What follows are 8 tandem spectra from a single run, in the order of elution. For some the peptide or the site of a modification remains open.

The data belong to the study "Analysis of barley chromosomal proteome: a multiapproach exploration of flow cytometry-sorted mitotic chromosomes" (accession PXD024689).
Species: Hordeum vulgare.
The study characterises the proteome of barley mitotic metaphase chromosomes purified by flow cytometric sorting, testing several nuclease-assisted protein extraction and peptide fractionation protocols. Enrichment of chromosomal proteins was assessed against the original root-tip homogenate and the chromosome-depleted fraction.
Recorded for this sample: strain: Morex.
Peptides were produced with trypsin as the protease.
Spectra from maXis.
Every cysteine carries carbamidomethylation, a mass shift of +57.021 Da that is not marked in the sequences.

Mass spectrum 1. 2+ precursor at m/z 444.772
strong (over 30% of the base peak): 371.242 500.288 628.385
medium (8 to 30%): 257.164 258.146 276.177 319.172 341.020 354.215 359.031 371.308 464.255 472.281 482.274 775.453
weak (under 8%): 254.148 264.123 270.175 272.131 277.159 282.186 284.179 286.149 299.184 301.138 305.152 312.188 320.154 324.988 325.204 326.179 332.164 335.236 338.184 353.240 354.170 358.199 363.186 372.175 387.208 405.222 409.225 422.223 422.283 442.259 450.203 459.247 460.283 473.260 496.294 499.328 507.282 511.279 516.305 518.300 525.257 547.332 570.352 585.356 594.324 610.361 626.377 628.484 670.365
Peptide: LFKEPVR (80%)
Fragment ions: y(3) (371.242), y(4) (500.288), y(5) (628.385), y(3)-NH3 (354.215), y(4)-H2O (482.274), y(6) (775.453), KE internal (258.146), y(2)-NH3 (257.164), b(4) (518.300), y(5)-H2O (610.361)

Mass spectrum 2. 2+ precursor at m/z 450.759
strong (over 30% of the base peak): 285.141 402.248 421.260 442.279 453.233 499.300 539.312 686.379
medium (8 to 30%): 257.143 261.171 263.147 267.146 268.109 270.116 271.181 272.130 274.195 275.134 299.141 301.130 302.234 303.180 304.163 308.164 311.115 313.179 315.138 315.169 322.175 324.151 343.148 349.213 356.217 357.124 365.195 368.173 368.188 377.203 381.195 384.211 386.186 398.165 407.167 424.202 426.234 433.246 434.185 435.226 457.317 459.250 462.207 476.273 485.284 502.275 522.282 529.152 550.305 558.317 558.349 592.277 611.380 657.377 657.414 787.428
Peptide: ITFHVQR (90%)
Modified residues: none; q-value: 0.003; Residues whose order the peaks leave open: Q6-R7
Fragment ions: y(3) (402.248), y(4) (539.312), y(5) (686.379), y(2) (303.180), y(6) (787.428), HVQ internal (365.195), y(4)-NH3 (522.282), TFH internal (386.186), TFH-H2O internal (368.173)

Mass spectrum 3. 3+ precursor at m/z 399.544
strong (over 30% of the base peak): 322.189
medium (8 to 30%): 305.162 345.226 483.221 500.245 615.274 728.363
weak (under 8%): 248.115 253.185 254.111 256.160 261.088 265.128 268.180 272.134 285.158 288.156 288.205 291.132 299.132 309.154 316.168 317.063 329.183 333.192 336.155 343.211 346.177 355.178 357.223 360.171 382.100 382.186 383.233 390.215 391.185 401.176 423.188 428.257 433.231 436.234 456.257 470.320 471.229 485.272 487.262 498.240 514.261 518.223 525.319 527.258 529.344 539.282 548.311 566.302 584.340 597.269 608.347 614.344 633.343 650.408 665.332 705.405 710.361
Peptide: no reliable match

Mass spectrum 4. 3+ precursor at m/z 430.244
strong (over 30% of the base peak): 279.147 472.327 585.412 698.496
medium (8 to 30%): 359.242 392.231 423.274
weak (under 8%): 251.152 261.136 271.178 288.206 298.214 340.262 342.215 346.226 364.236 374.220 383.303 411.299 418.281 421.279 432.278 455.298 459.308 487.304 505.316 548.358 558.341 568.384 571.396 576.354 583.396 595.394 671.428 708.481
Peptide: unknown

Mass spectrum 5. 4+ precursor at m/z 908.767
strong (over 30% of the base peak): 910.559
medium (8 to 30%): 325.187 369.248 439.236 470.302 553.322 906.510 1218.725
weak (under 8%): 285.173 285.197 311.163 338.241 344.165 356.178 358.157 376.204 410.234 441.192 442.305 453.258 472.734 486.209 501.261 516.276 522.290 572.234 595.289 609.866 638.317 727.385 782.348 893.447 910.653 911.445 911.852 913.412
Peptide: unknown

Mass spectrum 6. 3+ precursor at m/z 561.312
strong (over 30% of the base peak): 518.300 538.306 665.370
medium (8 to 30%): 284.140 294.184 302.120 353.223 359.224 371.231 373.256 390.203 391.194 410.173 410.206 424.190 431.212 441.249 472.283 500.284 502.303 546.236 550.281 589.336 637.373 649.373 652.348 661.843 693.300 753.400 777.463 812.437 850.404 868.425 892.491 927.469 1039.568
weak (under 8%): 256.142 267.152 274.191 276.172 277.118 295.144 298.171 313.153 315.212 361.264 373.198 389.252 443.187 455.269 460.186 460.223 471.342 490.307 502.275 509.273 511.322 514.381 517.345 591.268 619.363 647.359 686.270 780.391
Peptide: no reliable match

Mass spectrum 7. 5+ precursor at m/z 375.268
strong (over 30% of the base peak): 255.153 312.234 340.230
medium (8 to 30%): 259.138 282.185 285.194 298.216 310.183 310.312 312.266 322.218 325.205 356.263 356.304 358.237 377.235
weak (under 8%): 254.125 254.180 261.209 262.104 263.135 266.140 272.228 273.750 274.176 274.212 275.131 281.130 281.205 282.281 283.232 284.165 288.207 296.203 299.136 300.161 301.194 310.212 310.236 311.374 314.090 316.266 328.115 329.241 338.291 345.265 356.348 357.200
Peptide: no reliable match

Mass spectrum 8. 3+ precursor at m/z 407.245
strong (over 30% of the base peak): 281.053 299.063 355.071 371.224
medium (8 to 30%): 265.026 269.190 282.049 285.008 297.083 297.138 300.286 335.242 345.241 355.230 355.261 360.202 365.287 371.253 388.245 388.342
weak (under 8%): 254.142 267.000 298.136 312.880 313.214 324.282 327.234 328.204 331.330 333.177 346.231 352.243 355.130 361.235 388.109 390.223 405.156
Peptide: unidentified